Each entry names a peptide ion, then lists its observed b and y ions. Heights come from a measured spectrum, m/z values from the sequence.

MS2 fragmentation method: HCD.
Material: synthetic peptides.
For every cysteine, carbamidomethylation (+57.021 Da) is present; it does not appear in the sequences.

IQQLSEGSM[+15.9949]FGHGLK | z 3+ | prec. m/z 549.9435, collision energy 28
- [147.113, 16] = y1
- [159.113, 1] = y3^2
- [242.150, 100] = b2
- [260.197, 4] = y2
- [317.218, 20] = y3
- [329.687, 1] = y6^2
- [370.208, 27] = b3
- [403.205, 5] = y7^2
- [446.721, 6] = y8^2
- [454.277, 9] = y4
- [475.232, 20] = y9^2
- [483.293, 6] = b4
- [511.299, 19] = y5
- [539.753, 16] = y10^2
- [570.325, 1] = b5
- [583.269, 72] = y11^2
- [639.811, 52] = y12^2
- [658.367, 23] = y6
- [703.840, 80] = y13^2
- [751.359, 8] = b14^2
- [756.389, 3] = b7
- [767.870, 18] = y14^2
- [805.403, 9] = y7
- [892.435, 7] = y8
- [949.456, 28] = y9
- [1078.499, 11] = y10
- [1165.531, 27] = y11
- [1278.615, 3] = y12

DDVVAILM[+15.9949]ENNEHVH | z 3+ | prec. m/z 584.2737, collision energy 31
- [156.077, 100] = y1
- [231.061, 44] = b2
- [255.145, 17] = y2
- [261.127, 7] = y4^2
- [330.130, 58] = b3
- [392.204, 12] = y3
- [429.198, 10] = b4
- [500.235, 9] = b5
- [513.209, 24] = y8^2
- [521.247, 4] = y4
- [569.751, 46] = y9^2
- [626.293, 23] = y10^2
- [635.290, 10] = y5
- [661.812, 31] = y11^2
- [711.346, 18] = y12^2
- [749.333, 11] = y6
- [878.375, 25] = y7
- [1025.411, 19] = y8
- [1138.495, 15] = y9

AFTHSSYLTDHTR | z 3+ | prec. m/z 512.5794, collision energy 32
- [175.119, 49] = y1
- [207.116, 68] = y3^2
- [219.113, 48] = b2
- [276.167, 11] = y2
- [315.154, 13] = y5^2
- [413.226, 58] = y3
- [528.253, 57] = y4
- [540.259, 34] = y9^2
- [608.789, 34] = y10^2
- [629.300, 100] = y5
- [659.313, 44] = y11^2
- [742.384, 18] = y6
- [794.347, 19] = b7
- [992.480, 13] = y8
- [1079.512, 20] = y9

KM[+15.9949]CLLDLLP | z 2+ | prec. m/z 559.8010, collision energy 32
- [116.071, 100] = y1
- [229.155, 8] = y2
- [389.185, 9] = b6^2
- [549.252, 4] = b4
- [662.336, 6] = b5
- [777.363, 27] = b6
- [890.447, 31] = b7
- [1003.531, 23] = b8